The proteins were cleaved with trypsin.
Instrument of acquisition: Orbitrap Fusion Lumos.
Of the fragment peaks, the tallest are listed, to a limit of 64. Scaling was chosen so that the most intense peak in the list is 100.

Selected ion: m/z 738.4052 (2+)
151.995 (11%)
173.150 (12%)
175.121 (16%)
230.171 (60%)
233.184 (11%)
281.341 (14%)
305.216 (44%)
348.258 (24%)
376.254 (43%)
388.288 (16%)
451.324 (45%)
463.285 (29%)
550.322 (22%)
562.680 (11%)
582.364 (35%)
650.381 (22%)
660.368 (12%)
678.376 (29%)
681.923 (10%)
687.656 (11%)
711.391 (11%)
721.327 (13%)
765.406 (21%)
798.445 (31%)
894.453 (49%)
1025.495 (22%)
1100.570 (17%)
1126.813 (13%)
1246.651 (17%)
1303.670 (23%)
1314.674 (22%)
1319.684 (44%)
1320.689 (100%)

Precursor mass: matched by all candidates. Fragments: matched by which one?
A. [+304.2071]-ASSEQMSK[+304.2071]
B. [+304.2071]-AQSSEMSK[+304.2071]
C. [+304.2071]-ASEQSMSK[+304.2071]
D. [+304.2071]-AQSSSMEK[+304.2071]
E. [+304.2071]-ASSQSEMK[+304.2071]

Chosen: E ([+304.2071]-ASSQSEMK[+304.2071]). Matches among the b and y ions: 6 for A, 6 for B, 5 for C, 8 for D and 12 for E.

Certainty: high
Annotation: {"y1": 451.324, "y2": 582.364, "y3": 711.391, "y4": 798.445, "y7": 1100.570, "b1": 376.254, "b2": 463.285, "b3": 550.322, "b4": 678.376, "b5": 765.406, "b6": 894.453, "b7": 1025.495, "b4-H2O": 660.368, "a1": 348.258, "a4": 650.381, "tag ion": 305.216}